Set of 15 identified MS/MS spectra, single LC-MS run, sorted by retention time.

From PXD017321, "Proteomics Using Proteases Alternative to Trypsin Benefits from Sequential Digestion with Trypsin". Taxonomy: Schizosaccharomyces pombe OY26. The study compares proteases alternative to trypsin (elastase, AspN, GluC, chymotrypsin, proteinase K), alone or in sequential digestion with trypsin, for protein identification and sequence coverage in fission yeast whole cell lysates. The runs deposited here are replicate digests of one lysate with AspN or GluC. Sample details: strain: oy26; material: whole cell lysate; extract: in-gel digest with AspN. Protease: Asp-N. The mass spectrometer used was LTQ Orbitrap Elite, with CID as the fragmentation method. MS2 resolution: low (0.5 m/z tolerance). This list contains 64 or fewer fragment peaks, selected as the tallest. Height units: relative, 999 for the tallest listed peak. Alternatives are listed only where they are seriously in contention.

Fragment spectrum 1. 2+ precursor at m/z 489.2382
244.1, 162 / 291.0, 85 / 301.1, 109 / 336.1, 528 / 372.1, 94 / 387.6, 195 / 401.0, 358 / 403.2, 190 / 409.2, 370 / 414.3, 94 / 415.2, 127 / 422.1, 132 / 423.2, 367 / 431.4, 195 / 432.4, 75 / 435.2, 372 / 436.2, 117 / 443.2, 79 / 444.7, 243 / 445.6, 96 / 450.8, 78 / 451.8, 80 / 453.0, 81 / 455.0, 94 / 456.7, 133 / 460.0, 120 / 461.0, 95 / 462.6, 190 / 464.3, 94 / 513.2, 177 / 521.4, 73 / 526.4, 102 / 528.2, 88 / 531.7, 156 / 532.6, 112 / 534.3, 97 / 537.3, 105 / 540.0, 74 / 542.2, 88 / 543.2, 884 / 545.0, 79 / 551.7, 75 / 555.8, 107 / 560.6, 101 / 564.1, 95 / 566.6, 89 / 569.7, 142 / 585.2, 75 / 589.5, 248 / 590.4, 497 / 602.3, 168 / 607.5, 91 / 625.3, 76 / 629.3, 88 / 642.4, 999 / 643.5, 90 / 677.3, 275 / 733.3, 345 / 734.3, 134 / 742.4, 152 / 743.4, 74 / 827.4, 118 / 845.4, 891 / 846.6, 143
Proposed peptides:
1. DGYVKNPAN, almost certain
Modifications: none
Monoisotopic mass: 976.4614 Da
Precursor mass error: +0.4 ppm
Explained intensity: 43%
Order taken from the database: D1-G2, P7-A8
Interpreted peaks: [(642.4, "y6"), (845.4, "b8"), (543.2, "y5"), (336.1, "b3"), (435.2, "b4"), (423.2, "b8^2"), (677.3, "b6"), (403.2, "y7^2"), (415.2, "y4"), (827.4, "b8-H2O"), (436.2, "b4 iso1"), (301.1, "y3"), (643.5, "y6 iso1"), (625.3, "y6-NH3")]

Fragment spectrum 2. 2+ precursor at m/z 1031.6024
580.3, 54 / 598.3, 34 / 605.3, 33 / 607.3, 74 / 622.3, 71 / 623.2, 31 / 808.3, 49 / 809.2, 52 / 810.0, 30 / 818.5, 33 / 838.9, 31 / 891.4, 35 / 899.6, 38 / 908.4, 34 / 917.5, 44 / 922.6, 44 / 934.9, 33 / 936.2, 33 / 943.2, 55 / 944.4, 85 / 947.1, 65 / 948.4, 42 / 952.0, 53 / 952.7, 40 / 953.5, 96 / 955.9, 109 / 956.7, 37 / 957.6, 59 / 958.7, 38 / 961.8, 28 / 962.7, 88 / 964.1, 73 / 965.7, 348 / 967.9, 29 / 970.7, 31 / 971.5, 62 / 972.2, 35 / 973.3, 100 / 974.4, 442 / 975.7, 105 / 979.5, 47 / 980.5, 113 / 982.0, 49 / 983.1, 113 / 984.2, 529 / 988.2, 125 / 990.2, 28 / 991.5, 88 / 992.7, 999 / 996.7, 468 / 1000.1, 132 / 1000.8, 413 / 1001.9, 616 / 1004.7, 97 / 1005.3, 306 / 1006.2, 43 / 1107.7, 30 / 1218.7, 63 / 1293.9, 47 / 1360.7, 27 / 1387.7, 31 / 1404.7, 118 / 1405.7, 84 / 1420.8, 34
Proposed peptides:
1. DRLVREGEVVKRTRHIV, highly likely
Modifications: none
Monoisotopic mass: 2061.1919 Da
Precursor mass error: -0.8 ppm
Explained intensity: 14%
Order taken from the database: R2-E6, G7-E8, V9-I16
Interpreted peaks: [(974.4, "y16^2"), (1404.7, "y12-H2O"), (973.3, "b16^2"), (1405.7, "y12-H2O iso1"), (607.3, "y5-H2O"), (622.3, "b5-H2O"), (1218.7, "y10-H2O"), (1293.9, "y11"), (1420.8, "b12-NH3"), (1107.7, "y9")]

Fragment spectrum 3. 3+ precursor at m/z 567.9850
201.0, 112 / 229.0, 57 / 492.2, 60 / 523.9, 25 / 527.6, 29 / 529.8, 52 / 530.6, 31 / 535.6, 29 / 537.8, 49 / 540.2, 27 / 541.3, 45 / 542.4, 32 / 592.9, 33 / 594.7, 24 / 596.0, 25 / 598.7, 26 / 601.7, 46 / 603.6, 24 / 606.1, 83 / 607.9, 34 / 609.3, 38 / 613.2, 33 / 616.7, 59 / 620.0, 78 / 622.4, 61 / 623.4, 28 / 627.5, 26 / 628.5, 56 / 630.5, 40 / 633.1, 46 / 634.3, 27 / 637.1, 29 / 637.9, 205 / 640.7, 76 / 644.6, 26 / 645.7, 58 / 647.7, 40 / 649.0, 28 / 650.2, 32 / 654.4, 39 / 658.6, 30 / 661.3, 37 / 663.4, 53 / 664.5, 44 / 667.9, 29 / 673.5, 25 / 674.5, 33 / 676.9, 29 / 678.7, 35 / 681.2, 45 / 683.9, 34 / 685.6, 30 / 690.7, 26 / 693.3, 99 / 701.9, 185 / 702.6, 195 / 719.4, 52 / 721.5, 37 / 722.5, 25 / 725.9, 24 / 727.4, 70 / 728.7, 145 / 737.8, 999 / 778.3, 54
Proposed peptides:
1. DLAEAQVKALTAKTDK, almost certain
Modifications: none
Monoisotopic mass: 1700.9309 Da
Precursor mass error: +1.4 ppm
Explained intensity: 42%
Order taken from the database: D1-L2, E4-V7, K8-L10, T11-A12, K13-K16
Interpreted peaks: [(737.8, "y14^2"), (701.9, "y13^2"), (728.7, "y14-H2O^2"), (201.0, "a2"), (693.3, "y13-H2O^2 or y13-NH3^2"), (606.1, "b12^2"), (727.4, "b7"), (663.4, "y6")]

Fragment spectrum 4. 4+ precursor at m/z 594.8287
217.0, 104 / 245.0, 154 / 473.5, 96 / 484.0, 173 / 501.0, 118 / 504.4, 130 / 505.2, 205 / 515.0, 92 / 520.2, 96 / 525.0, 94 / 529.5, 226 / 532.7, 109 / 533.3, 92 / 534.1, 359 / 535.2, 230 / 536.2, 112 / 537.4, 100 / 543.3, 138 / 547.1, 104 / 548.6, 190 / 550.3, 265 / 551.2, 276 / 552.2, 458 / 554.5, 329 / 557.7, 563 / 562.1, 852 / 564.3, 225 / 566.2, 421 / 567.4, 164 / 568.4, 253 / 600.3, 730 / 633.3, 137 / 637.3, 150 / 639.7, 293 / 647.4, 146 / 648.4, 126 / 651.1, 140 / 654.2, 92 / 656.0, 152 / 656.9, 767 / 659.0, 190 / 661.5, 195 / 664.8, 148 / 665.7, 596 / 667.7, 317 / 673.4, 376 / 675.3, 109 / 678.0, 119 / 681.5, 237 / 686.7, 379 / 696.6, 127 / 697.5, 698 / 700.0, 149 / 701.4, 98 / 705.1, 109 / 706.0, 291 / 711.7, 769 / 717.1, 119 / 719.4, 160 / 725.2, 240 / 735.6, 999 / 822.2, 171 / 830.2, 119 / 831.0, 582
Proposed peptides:
1. DEDTKKPNHLVLNRIVSLRE, almost certain
Modifications: none
Monoisotopic mass: 2375.2921 Da
Precursor mass error: -2.7 ppm
Explained intensity: 22%
Order taken from the database: D1-E2, T4-N8, V11-V16, S17-E20
Interpreted peaks: [(711.7, "y18^3"), (656.9, "y11^2"), (600.3, "y10^2"), (673.4, "y17^3"), (554.5, "b14^3 or y14^3"), (725.2, "y12^2"), (245.0, "b2"), (504.4, "y4"), (217.0, "a2"), (533.3, "b9^2")]

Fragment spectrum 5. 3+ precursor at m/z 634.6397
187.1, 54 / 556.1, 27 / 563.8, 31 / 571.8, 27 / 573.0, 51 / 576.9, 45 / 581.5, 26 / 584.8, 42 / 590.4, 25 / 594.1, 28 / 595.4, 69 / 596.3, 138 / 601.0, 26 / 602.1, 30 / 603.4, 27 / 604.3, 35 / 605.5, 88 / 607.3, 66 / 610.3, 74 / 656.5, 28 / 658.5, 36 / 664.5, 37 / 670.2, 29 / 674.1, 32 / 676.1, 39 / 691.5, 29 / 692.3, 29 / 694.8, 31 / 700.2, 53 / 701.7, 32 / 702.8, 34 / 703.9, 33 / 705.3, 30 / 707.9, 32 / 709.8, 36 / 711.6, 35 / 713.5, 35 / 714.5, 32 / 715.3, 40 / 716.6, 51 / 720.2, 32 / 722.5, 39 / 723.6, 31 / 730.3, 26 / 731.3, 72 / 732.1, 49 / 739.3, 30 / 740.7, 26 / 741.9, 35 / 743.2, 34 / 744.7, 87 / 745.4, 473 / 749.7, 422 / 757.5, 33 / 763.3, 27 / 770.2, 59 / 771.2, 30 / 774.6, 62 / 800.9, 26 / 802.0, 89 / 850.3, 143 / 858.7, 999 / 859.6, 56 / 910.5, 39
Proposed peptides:
1. DSAMFGRHNSKNWALPA, highly likely
Modifications: none
Monoisotopic mass: 1900.9002 Da
Precursor mass error: -1.6 ppm
Explained intensity: 40%
Order taken from the database: A3-M4, F5-A14, P16-A17
Interpreted peaks: [(858.7, "b15^2"), (749.7, "y13^2"), (850.3, "y15^2"), (596.3, "y16^3"), (802.0, "b14^2"), (187.1, "y2")]

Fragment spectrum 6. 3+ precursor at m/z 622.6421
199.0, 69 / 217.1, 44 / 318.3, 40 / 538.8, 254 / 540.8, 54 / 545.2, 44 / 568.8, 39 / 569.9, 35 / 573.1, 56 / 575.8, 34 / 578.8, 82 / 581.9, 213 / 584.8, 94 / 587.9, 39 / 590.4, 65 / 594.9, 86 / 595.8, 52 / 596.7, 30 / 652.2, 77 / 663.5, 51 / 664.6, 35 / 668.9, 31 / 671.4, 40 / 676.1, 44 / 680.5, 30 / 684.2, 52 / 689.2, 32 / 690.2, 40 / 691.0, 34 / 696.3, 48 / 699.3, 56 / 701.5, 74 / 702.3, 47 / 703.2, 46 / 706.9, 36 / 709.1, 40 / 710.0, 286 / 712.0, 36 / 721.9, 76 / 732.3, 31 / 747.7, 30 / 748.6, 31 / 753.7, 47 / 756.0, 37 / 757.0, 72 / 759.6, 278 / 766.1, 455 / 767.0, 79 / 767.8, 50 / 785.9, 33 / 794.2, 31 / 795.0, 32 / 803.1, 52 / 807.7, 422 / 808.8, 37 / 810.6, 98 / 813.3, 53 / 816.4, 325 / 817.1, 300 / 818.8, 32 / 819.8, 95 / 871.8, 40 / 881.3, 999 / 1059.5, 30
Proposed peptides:
1. DINETKKGGPFTEITES, highly likely
Modifications: none
Monoisotopic mass: 1864.9054 Da
Precursor mass error: -0.5 ppm
Explained intensity: 45%
Order taken from the database: D1-I2, N3-T5, K6-I14
Interpreted peaks: [(881.3, "b16^2"), (766.1, "b14^2"), (807.7, "b15-H2O^2"), (816.4, "b15^2"), (538.8, "b15-H2O^3"), (810.6, "y15-H2O^2"), (819.8, "y15^2"), (578.8, "y16-NH3^3 or y16-H2O^3"), (573.1, "b5")]

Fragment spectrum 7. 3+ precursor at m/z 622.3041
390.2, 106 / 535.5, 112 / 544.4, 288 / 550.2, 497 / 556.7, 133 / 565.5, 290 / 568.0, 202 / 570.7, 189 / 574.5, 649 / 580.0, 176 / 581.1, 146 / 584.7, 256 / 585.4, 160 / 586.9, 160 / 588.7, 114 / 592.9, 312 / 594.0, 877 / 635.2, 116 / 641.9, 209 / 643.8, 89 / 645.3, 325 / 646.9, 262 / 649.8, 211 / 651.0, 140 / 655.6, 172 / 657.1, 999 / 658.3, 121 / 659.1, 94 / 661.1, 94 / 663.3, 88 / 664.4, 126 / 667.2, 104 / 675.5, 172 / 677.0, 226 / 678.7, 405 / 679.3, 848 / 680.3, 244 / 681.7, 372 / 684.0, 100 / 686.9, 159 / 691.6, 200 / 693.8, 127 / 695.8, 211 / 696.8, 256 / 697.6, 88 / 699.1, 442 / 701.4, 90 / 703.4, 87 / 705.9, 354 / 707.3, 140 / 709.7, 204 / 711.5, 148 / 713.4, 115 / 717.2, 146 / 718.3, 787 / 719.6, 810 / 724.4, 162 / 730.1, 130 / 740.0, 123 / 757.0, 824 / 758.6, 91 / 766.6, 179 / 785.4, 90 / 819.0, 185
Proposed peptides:
1. DLGRYLPTGNVEC[Carbamidomethyl]SGRA, highly likely
Modifications: carbamidomethylation on C13
Monoisotopic mass: 1863.8897 Da
Precursor mass error: +0.4 ppm
Explained intensity: 29%
Order taken from the database: D1-L2, G3-L6, P7-N10, S14-R16
Interpreted peaks: [(594.0, "b11^2"), (679.3, "y6"), (718.3, "b6"), (574.5, "y11^2"), (550.2, "y5"), (592.9, "b16^3"), (544.4, "b10^2"), (680.3, "y6 iso1"), (819.0, "y15^2"), (390.2, "y4")]

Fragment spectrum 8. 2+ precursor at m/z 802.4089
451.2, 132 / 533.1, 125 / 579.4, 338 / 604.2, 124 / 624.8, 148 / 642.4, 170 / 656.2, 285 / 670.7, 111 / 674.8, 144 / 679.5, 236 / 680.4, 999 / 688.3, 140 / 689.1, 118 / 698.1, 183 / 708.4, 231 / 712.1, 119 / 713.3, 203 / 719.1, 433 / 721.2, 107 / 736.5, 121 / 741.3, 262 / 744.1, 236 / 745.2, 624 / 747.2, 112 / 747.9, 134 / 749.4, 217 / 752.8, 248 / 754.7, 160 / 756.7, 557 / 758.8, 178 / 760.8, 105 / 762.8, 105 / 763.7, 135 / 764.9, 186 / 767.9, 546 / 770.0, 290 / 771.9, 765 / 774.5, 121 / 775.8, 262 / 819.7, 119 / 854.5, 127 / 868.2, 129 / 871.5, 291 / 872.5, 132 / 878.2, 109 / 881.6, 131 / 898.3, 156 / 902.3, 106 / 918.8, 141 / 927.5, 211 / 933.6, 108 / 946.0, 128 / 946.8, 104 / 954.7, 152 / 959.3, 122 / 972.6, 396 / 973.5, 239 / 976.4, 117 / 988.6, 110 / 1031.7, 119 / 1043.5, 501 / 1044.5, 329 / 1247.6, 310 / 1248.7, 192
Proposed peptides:
1. DIQGFATYEKRLY, almost certain
Modifications: none
Monoisotopic mass: 1602.8042 Da
Precursor mass error: -0.6 ppm
Explained intensity: 28%
Order taken from the database: G4-F5, R11-Y13
Interpreted peaks: [(745.2, "y12^2"), (1043.5, "y8"), (972.6, "y7"), (579.4, "y4"), (1044.5, "y8 iso1"), (1247.6, "y10"), (871.5, "y6"), (973.5, "y7 iso1"), (708.4, "y5"), (1248.7, "y10 iso1"), (688.3, "y11^2"), (872.5, "y6 iso1"), (451.2, "y3"), (854.5, "y6-NH3")]

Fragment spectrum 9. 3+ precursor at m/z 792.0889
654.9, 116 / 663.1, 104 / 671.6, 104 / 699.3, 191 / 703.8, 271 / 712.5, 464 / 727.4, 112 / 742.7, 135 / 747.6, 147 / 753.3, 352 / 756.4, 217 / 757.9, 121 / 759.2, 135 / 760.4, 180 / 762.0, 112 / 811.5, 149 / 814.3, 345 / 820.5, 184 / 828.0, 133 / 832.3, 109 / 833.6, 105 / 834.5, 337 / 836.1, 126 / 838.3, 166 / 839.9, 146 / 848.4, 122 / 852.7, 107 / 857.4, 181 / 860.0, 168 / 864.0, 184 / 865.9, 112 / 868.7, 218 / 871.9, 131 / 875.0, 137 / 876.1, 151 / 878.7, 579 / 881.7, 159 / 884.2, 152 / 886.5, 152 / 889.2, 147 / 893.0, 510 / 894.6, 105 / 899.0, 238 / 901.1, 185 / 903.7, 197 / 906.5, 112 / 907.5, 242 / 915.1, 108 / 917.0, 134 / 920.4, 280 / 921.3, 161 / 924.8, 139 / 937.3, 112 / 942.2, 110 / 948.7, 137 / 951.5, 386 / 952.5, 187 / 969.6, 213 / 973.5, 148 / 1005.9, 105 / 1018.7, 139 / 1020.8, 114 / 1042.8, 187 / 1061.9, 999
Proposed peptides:
1. DERKAVDPVWKVPYLPLDPH, highly likely
Modifications: none
Monoisotopic mass: 2373.2481 Da
Precursor mass error: -1.4 ppm
Explained intensity: 22%
Order taken from the database: D1-V6, P8-V12, P13-L15, P16-D18, P19-H20
Interpreted peaks: [(1061.9, "b18^2"), (712.5, "b12^2"), (951.5, "y8"), (814.3, "b7"), (899.0, "b15^2"), (699.3, "b6"), (952.5, "y8 iso1")]

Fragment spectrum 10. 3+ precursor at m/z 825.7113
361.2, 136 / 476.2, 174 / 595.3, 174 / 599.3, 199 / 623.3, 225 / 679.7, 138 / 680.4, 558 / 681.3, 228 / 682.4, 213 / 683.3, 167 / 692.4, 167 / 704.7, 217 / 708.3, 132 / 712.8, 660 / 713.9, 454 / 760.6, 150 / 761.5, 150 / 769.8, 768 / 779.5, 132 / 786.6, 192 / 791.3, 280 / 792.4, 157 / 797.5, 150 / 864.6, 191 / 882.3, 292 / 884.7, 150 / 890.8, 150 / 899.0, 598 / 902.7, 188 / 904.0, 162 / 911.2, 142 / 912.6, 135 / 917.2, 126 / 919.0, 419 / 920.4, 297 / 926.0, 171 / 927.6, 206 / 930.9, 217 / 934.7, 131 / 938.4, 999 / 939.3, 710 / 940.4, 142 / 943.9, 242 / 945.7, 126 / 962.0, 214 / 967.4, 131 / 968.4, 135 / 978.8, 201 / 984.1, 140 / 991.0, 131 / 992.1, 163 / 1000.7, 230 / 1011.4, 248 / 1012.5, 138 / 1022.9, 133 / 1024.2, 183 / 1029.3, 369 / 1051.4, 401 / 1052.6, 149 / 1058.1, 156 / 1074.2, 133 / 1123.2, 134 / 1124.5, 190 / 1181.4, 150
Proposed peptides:
1. DDVRLPEGELGNEIEEGFDEGR, almost certain
Modifications: none
Monoisotopic mass: 2474.1197 Da
Precursor mass error: -3.1 ppm
Explained intensity: 43%
Order taken from the database: V3-L5, P6-E9, G11-E13, E20-R22
Interpreted peaks: [(938.4, "y8"), (769.8, "b14^2"), (939.3, "y8 iso1"), (712.8, "b13^2"), (680.4, "y6"), (1051.4, "y9"), (920.4, "y8-H2O"), (1011.4, "b9"), (1000.7, "b18^2"), (681.3, "y6 iso1"), (623.3, "y5"), (599.3, "b5"), (1124.5, "b10"), (476.2, "y4"), (1058.1, "b19^2"), (797.5, "y14^2 or a7"), (1012.5, "b9 iso1"), (361.2, "y3"), (1123.2, "y20^2")]

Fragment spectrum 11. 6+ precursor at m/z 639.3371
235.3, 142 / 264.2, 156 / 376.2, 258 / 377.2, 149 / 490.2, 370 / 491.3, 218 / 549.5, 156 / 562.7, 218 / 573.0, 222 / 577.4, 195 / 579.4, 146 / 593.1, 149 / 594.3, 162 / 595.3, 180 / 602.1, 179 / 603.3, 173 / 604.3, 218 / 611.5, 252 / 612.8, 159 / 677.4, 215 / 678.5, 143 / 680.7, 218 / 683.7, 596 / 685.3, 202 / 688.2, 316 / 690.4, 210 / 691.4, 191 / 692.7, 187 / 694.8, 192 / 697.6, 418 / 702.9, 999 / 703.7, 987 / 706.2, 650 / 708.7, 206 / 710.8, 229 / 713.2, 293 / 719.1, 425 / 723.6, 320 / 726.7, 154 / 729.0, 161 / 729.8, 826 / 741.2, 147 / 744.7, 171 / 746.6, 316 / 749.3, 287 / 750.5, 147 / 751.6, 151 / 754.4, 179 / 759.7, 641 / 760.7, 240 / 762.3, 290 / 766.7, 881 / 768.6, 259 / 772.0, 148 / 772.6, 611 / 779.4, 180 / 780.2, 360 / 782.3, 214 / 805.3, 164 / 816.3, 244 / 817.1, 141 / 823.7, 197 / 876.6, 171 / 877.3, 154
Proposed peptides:
1. DTLRRAFTGIGTDIQATDFSEVAYETVLEKVTRK, highly likely
Modifications: none
Monoisotopic mass: 3829.9850 Da
Precursor mass error: -1.6 ppm
Explained intensity: 12%
Order taken from the database: D1-D13, A16-V22, A23-K34
Interpreted peaks: [(702.9, "b13^2"), (759.7, "b14^2"), (719.1, "y12^2"), (823.7, "b15^2")]

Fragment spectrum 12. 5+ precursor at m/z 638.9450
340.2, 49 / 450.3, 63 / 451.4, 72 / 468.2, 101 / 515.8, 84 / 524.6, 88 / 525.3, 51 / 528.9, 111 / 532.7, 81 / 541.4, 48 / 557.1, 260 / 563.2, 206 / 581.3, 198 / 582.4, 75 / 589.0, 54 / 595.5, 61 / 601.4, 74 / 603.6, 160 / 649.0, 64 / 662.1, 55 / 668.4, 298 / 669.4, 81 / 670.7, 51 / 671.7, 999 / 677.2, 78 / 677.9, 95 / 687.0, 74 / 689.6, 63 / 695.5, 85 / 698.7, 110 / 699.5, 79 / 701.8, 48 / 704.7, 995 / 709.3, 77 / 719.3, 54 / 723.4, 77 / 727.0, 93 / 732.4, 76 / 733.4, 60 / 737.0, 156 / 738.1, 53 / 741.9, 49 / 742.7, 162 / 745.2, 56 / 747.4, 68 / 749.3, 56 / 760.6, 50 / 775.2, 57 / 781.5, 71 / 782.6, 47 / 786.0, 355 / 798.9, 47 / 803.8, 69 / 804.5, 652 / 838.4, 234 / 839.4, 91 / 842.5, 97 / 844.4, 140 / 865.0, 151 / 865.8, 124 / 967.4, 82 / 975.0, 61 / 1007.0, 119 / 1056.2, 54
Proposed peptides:
1. DAQGRKMSKSLGNVVDPIDVIEGISLQALH, almost certain
Modifications: none
Monoisotopic mass: 3189.6816 Da
Precursor mass error: +2.2 ppm
Explained intensity: 58%
Order taken from the database: D1-V14, P17-D19, A28-H30
Interpreted peaks: [(671.7, "b19^3"), (704.7, "b20^3 or y13^2"), (804.5, "b23^3"), (786.0, "b15^2"), (668.4, "y6"), (838.4, "y8"), (563.2, "y5-H2O or b16^3"), (581.3, "y5"), (737.0, "b14^2"), (844.4, "b16^2"), (468.2, "y4"), (839.4, "y8 iso1"), (967.4, "y9"), (669.4, "y6 iso1"), (582.4, "y5 iso1"), (781.5, "y7"), (450.3, "y4-H2O"), (1056.2, "b20^2"), (340.2, "y3"), (782.6, "y7 iso1")]

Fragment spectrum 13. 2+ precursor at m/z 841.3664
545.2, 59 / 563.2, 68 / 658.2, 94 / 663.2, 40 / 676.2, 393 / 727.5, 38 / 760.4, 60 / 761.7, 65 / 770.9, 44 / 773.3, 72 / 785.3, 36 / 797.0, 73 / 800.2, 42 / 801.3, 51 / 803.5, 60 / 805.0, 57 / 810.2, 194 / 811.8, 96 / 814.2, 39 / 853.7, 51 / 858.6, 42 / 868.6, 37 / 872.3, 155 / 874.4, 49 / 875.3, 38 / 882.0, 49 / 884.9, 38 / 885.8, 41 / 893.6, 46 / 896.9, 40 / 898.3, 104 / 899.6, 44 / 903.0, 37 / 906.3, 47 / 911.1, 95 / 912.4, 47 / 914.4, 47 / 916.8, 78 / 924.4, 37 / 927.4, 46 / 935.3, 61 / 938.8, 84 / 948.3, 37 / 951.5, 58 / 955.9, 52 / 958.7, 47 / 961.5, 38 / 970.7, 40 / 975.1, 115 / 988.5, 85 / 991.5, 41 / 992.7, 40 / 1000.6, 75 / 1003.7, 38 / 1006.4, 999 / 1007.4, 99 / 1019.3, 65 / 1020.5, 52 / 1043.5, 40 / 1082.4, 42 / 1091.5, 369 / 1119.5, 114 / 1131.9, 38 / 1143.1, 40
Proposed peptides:
1. DEC[Carbamidomethyl]SAIPVFLDDETA, highly likely
Modifications: carbamidomethylation on C3
Monoisotopic mass: 1680.7189 Da
Precursor mass error: -0.4 ppm
Explained intensity: 42%
Order taken from the database: D1-A5, L10-A15
Interpreted peaks: [(1006.4, "y9"), (676.2, "b6"), (810.2, "y7"), (872.3, "b8"), (1119.5, "y10"), (1007.4, "y9 iso1"), (658.2, "b6-H2O"), (773.3, "b7"), (563.2, "b5"), (545.2, "b5-H2O"), (663.2, "y6")]

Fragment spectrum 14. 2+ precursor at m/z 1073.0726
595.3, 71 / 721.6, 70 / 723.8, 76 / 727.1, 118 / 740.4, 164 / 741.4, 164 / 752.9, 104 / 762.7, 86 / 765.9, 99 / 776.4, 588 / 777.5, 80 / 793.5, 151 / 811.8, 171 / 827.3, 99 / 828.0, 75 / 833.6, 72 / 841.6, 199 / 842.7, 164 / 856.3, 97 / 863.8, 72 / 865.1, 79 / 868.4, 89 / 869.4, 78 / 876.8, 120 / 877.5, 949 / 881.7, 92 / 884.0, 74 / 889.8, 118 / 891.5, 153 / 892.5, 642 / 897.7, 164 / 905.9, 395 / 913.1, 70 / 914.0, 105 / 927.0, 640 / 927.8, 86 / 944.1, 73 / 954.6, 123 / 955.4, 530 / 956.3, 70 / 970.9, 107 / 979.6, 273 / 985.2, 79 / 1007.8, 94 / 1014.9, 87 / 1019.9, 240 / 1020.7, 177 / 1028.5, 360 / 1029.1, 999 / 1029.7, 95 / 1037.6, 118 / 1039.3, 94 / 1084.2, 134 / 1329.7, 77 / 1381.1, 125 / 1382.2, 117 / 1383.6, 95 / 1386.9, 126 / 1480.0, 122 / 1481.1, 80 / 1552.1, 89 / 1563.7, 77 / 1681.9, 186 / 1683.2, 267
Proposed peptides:
1. DDVAGVALGGALKNVVAMAVGFA, highly likely
Modifications: none
Monoisotopic mass: 2144.1300 Da
Precursor mass error: +0.3 ppm
Explained intensity: 25%
Order taken from the database: D1-V16, A19-V20
Interpreted peaks: [(927.0, "b20^2"), (776.4, "b17^2"), (955.4, "b21^2"), (1028.5, "b22^2"), (841.6, "b18^2"), (1681.9, "b18"), (1480.0, "b16"), (827.3, "a10"), (1481.1, "b16 iso1"), (1329.7, "y14-H2O"), (595.3, "y6")]

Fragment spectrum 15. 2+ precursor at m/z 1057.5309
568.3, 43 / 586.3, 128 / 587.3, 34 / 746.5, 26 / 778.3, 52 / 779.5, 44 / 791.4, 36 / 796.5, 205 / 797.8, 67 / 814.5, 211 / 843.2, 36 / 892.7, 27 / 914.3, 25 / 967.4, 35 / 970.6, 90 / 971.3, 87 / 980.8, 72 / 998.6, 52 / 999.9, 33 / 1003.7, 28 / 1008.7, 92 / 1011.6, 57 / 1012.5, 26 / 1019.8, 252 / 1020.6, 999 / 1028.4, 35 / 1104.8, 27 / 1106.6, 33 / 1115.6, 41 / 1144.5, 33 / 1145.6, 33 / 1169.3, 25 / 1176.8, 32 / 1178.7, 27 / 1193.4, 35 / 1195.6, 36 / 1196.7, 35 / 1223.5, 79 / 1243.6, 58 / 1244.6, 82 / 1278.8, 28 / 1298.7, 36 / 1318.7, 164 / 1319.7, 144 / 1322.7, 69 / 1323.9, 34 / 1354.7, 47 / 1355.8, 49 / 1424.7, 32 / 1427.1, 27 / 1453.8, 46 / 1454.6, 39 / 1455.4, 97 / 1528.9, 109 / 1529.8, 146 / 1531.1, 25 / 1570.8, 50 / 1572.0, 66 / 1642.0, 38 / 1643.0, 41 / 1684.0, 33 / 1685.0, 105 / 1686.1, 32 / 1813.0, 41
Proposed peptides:
1. DTGAQLPLPDWQTFIQQVG, highly likely
Modifications: none
Monoisotopic mass: 2113.0480 Da
Precursor mass error: -0.4 ppm
Explained intensity: 24%
Order taken from the database: D1-Q5, P7-L8, P9-D10, W11-Q12, T13-F14, Q16-G19
Interpreted peaks: [(796.5, "b8"), (1318.7, "y11"), (1319.7, "y11 iso1"), (586.3, "b6"), (1528.9, "y13"), (1008.7, "b10"), (1322.7, "b12"), (1570.8, "b14"), (568.3, "b6-H2O"), (1643.0, "y14 iso1"), (1642.0, "y14"), (587.3, "b6 iso1"), (1684.0, "b15"), (1106.6, "y9")]